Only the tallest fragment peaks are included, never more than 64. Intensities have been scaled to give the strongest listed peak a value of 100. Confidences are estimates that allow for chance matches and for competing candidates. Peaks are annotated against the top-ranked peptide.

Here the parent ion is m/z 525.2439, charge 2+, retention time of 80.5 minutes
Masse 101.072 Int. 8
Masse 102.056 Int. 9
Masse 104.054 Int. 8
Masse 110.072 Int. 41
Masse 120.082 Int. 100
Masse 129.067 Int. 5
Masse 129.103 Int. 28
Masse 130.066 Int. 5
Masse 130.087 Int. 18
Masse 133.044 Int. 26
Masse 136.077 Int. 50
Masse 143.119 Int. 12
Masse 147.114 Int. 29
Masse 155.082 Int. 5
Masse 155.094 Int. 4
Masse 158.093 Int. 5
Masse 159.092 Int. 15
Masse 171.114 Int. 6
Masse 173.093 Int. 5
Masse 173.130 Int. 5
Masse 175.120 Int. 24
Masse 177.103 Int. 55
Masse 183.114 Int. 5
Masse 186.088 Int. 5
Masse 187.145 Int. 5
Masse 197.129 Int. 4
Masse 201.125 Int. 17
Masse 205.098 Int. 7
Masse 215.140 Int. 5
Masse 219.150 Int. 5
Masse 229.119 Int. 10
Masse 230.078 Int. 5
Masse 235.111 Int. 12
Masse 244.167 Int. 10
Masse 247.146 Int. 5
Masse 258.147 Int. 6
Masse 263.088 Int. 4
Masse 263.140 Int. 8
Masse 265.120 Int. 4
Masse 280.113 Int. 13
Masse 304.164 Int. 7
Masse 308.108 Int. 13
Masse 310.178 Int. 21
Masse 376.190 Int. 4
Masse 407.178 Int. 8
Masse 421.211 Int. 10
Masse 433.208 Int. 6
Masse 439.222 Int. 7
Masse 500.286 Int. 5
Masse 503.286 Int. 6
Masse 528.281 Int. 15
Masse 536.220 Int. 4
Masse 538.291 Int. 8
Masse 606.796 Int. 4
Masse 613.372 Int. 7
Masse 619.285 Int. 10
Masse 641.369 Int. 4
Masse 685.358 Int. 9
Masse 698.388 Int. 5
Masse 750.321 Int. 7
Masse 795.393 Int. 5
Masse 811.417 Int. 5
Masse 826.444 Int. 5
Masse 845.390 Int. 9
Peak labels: {"y1 +K": 147.11, "y2 +Y": 310.18, "y3 +E": 439.22, "y4 +V": 538.29, "y5 +F": 685.36, "y6 +C(cam)": 845.39, "b2 +GF": 205.10, "y1-18": 129.10, "y1-17": 130.09, "y3-18": 421.21, "a2": 177.10, "int VE-28": 201.13, "int FV-28": 219.15, "int VE": 229.12, "int FV": 247.15, "int FC(cam)-28": 280.11, "int FC(cam)": 308.11, "int FVE": 376.19, "int C(cam)FV": 407.18, "int C(cam)FVE": 536.22, "E immonium": 102.06, "F immonium": 120.08, "C(cam) immonium": 133.04, "Y immonium": 136.08}
Putative IDs:
1) GFC(cam)FVEYK, probability 0.99
PTMs: carbamidomethylation on C3
Molecular formula: C50H68N10O13S
Precursor error: +4.2 ppm
Share of listed intensity explained: 60%
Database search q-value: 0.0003
From protein: Cleavage polyadenylation factor subunit (CAALFM_CR08900CA, A0A1D8PTU2)
Position in protein: 49-56
Precursor neutral mass: 1048.473 Da
Another precursor seems to contribute: RLEEIGQMWEER, charge 3, m/z 525.93; its peaks: y1 175.12, y2 304.16, y3 433.21, b4 528.28, y4 619.29, b5 641.37, b6 698.39, b7 826.44

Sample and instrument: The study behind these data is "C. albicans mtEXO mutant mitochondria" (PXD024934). The sample derives from Candida albicans. Experimental condition: material: isolated mitochondria; extract: FASP trypsin digest. The peptides come from proteins digested with trypsin. Recorded with HCD fragmentation (instrument: LTQ Orbitrap Elite).